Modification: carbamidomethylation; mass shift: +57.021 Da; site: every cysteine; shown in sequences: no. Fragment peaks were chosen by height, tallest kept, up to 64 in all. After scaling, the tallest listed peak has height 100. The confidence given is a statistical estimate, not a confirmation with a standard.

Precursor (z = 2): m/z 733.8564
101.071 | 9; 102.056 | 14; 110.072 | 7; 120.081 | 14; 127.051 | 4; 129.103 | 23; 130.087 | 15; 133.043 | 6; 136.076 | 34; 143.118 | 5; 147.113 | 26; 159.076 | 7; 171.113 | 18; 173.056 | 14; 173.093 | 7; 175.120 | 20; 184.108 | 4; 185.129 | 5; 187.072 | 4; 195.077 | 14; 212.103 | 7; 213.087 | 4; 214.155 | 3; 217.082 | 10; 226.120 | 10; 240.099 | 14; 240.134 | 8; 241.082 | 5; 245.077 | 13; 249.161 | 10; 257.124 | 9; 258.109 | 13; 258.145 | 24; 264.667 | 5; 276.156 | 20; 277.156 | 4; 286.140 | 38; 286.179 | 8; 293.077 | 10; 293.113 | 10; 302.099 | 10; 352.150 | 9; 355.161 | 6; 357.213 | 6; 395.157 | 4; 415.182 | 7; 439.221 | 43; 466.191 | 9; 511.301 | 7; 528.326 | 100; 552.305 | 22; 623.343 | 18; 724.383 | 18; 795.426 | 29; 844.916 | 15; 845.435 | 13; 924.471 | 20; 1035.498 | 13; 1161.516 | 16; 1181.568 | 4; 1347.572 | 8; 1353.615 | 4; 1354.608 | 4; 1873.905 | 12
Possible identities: {"LGDEQEATALYEK": "99%"}
PTMs: none | Monoisotopic mass: 1465.6937 Da | Precursor mass error: +3.1 ppm | Protein: Uncharacterized protein (HMPREF9195_00981, A0AA87NR40) | Protein positions: 332-344 | Precursor neutral mass: 1465.698 Da | Residues whose order the peaks leave open: none
Matched peaks:
101.071 | 9 imm. Q; 102.056 | 14 imm. E; 110.072 | 7 ?; 120.081 | 14 ?; 127.051 | 4 ?; 129.103 | 23 y1-H2O; 130.087 | 15 y1-NH3; 133.043 | 6 ?; 136.076 | 34 imm. Y; 143.118 | 5 a2; 147.113 | 26 y1; 159.076 | 7 ?; 171.113 | 18 b2; 173.056 | 14 internal GD; 173.093 | 7 internal AT; 175.120 | 20 ?; 184.108 | 4 ?; 185.129 | 5 internal AL; 187.072 | 4 ?; 195.077 | 14 ?; 212.103 | 7 ?; 213.087 | 4 ?; 214.155 | 3 ?; 217.082 | 10 internal DE-CO; 226.120 | 10 ?; 240.099 | 14 internal EQ-H2O; 240.134 | 8 ?; 241.082 | 5 ?; 245.077 | 13 internal DE; 249.161 | 10 internal LY-CO; 257.124 | 9 ?; 258.109 | 13 internal EQ; 258.145 | 24 a3; 264.667 | 5 ?; 276.156 | 20 y2; 277.156 | 4 internal LY; 286.140 | 38 b3; 286.179 | 8 internal TAL; 293.077 | 10 ?; 293.113 | 10 internal YE; 302.099 | 10 internal GDE; 352.150 | 9 ?; 355.161 | 6 ?; 357.213 | 6 internal ATAL; 395.157 | 4 ?; 415.182 | 7 b4; 439.221 | 43 y3; 466.191 | 9 ?; 511.301 | 7 ?; 528.326 | 100 ?; 552.305 | 22 y4; 623.343 | 18 y5; 724.383 | 18 y6; 795.426 | 29 y7; 844.916 | 15 ?; 845.435 | 13 ?; 924.471 | 20 y8; 1035.498 | 13 y9-NH3; 1161.516 | 16 ?; 1181.568 | 4 y10; 1347.572 | 8 ?; 1353.615 | 4 y12; 1354.608 | 4 y12 iso1; 1873.905 | 12 ?

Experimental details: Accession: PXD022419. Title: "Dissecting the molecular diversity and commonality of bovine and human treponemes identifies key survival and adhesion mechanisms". Digestion was done with trypsin. Instrument for these spectra: Q Exactive.